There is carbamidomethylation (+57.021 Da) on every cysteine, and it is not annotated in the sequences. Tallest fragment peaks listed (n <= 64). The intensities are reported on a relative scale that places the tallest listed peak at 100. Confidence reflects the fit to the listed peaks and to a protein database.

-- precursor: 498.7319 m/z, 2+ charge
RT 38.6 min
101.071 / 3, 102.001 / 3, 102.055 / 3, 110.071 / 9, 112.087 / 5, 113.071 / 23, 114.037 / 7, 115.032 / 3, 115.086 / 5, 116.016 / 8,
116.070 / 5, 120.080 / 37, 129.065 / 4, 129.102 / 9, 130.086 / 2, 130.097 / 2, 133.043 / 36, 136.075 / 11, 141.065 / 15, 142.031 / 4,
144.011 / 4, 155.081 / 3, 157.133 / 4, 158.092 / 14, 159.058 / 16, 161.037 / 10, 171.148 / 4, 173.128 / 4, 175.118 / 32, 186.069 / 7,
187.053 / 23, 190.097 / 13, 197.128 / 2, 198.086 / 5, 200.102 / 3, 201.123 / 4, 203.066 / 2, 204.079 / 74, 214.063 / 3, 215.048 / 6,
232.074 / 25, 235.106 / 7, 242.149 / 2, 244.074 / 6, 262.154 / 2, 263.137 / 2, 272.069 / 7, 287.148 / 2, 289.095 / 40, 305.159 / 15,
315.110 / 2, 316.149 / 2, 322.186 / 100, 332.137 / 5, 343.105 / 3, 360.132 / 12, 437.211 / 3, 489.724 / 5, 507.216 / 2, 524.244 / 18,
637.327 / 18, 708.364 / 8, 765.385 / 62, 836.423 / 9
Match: CAGAISDFR
Chance of being right: 99%
Modified residues: only the fixed ones
Elemental formula: C41H65N13O14S
Monoisotopic mass: 995.4495 Da
Precursor mass error: -0.2 ppm
Share of listed intensity explained: 70%
Neutral mass: 995.449 Da
Residues whose order the peaks leave open: none
Interpreted peaks: 101.071 [internal-AG-CO], 112.087 [R-NH3 immonium], 120.080 [F immonium], 129.065 [internal-AG], 133.043 [a1], 158.092 [y1-NH3], 173.128 [internal-IS-CO], 175.118 [y1], 200.102 [internal-AGA], 201.123 [internal-IS], 203.066 [internal-SD], 204.079 [a2], 214.063 [b2-H2O], 232.074 [b2], 242.149 [internal-GAI], 289.095 [b3], 305.159 [y2-NH3], 316.149 [internal-ISD], 322.186 [y2], 332.137 [a4], 360.132 [b4], 437.211 [y3], 489.724 [precursor-H2O²⁺], 507.216 [y4-NH3], 524.244 [y4], 637.327 [y5], 708.364 [y6], 765.385 [y7], 836.423 [y8]

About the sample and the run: The sample analysed here came from Brugia malayi. Recorded for this sample: material: microfilariae; time: microfilariae; treatment: PNGase F deglycosylation in 18O water; extract: total tryptic peptides (no enrichment). Peptides were generated by digestion with trypsin. Tandem mass spectra were obtained on Q Exactive by means of HCD fragmentation.